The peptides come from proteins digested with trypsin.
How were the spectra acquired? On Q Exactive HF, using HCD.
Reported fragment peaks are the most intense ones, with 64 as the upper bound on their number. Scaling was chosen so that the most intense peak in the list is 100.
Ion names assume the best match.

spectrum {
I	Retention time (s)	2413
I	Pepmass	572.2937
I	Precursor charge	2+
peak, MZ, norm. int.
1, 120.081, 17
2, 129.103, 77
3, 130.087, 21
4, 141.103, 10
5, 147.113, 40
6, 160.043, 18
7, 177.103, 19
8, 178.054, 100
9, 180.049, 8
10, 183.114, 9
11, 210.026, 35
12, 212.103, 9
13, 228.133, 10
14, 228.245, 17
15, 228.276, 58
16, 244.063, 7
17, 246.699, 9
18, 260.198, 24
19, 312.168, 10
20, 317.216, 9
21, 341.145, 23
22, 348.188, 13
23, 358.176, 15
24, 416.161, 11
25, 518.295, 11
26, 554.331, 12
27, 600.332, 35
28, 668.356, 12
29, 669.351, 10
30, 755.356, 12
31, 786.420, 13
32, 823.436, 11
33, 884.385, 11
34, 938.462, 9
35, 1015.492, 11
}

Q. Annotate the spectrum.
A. y(1) = 147.113, y(2) = 260.198, y(5) = 600.332, y(6) = 786.420, y(8) = 1015.492, b(3) = 358.176, b(6) = 755.356, b(7) = 884.385, y(1)-H2O = 129.103, y(1)-NH3 = 130.087, b(3)-NH3 = 341.145, int NDW = 416.161

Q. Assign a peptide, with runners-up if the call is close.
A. KNDWPNEIK [0.99]

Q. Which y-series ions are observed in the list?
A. y1, y2, y5, y6 and y8.

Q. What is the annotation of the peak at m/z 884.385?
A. Ion: b(7). m/z: 884.385. Corresponds to the first 7 residues (KNDWPNE), charge 1+.